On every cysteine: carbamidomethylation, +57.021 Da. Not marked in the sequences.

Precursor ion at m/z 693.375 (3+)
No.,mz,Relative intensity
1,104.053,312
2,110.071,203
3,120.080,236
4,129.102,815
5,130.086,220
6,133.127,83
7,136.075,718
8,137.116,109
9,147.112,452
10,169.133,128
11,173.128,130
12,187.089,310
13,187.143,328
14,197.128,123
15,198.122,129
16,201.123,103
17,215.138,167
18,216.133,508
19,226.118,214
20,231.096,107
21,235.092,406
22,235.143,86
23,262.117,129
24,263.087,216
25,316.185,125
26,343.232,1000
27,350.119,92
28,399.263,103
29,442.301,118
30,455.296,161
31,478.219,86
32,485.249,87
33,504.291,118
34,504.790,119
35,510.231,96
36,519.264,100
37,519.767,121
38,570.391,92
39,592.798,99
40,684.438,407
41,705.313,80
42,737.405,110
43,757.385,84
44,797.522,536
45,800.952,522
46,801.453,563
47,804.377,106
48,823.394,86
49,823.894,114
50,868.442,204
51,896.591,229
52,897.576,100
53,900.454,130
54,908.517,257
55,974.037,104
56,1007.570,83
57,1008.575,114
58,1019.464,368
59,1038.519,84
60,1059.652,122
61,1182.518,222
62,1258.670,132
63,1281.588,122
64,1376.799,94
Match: MMSKPQTSGAYVLNKVPVK - secure
Elemental formula: C92H156N24O26S2 | Theoretical neutral mass: 2077.1064 Da | Explained intensity: 71% | Bond coverage: 13 of 18 | Protein: RNA-binding protein 27 (RBM27, Q9P2N5) | Location: 731-749 | Species: Homo sapiens | Order not shown by the fragments: P5-T7, S8-A10, P17-V18
Ions assigned: 104.053 (immonium M), 129.102 (y1-H2O), 130.086 (y1-NH3), 136.075 (immonium Y), 147.112 (y1), 169.133 (int(VP-CO)), 197.128 (int(VP)), 198.122 (int(PQ-CO)), 216.133 (int(SK)), 226.118 (int(PQ)), 231.096 (b4-NH3^2), 235.092 (a2), 263.087 (b2), 343.232 (y3), 350.119 (b3), 399.263 (y7^2), 442.301 (y4), 455.296 (int(VLNK)), 510.231 (b10^2), 570.391 (y5), 684.438 (y6), 797.522 (y7), 800.952 (y15^2), 801.453 (y15^2+i), 804.377 (b7), 868.442 (b16^2), 896.591 (y8), 908.517 (y17^2), 974.037 (y18^2), 1019.464 (b10), 1059.652 (y9), 1182.518 (b11), 1281.588 (b12)

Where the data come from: The sample was taken from Homo sapiens. Recorded for this sample: extract: whole proteome; method: triplex SILAC (light/medium/heavy), basic reversed-phase fractionation, Q Exactive; silac mix: light lenalidomide 1 uM, medium lenalidomide 10 uM, heavy DMSO; fraction: 17. Proteins were digested with trypsin. Precursor fragmentation: HCD.